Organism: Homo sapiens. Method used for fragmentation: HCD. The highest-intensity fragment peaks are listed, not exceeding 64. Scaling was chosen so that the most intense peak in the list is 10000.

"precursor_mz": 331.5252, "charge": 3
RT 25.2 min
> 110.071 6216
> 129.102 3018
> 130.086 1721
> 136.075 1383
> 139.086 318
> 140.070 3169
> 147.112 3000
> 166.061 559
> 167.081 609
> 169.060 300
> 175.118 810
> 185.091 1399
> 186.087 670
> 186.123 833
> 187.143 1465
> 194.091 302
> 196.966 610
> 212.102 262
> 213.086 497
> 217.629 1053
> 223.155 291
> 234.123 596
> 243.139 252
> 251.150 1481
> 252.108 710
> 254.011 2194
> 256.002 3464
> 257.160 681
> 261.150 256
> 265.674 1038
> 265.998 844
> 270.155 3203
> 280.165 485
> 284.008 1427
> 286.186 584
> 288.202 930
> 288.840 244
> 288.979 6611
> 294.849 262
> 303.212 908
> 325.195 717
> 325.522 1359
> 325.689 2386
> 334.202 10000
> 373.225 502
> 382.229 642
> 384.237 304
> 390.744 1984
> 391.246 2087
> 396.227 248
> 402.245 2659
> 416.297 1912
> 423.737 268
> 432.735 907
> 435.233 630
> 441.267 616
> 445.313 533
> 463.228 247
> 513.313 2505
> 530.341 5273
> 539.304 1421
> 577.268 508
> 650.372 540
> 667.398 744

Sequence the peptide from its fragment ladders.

The precursor's neutral mass is 991.554 Da, given m/z 331.5252 and charge 3+.

The y ladder begins at 19.018 (water plus a proton) and is read from the C-terminus:
y1 147.112: +128.094 = K
y2 303.212: +156.100 = R
y3 416.297: +113.085 = L/I
y4 530.341: +114.044 = N
y5 667.398: +137.057 = H
Subtracting the last y ion from MH+: 325.16 = a gap, not read here

Here is the b series, read from the N-terminus and starting from a proton (1.007):
b2 213.086: +212.079 = a gap that fits D + P (order open)
b4 463.228: +250.142 = a gap that fits H + L/I (order open)
b5 577.268: +114.040 = N
Delta (MH+ - H2O - last b): 397.28 = a gap, not read here

From b 213.086, y 667.398 and the neutral mass: 113.08 = L/I

What the steps support is <212.079>LHNLRK; they leave the rest open. L = Leu or Ile.

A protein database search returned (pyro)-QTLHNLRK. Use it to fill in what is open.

- (pyro)-QT: calculated 212.080, observed 212.079
Total: 991.556 Da calculated, 991.554 Da from the precursor.

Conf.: confident, 99%
Fragment annotation: {"y_1": 147.112, "y_2": 303.212, "y_3": 416.297, "y_4": 530.341, "y_4++": 265.674, "y_5": 667.398, "y_5++": 334.202, "y_6++": 390.744, "y_7++": 441.267, "b_2": 213.086, "b_4": 463.228, "b_5": 577.268, "y_1-H2O": 129.102, "y_1-NH3": 130.086, "y_2-NH3": 286.186, "y_4-NH3": 513.313, "y_4-NH3++": 257.160, "y_5-NH3": 650.372, "y_5-NH3++": 325.689, "y_6-NH3++": 382.229, "a_2": 185.091, "a_4": 435.233, "precursor-H2O+++": 325.522, "int(LH-CO)": 223.155, "int(LH)": 251.150, "int(HN)": 252.108, "int(NLR)": 384.237, "immonium H": 110.071}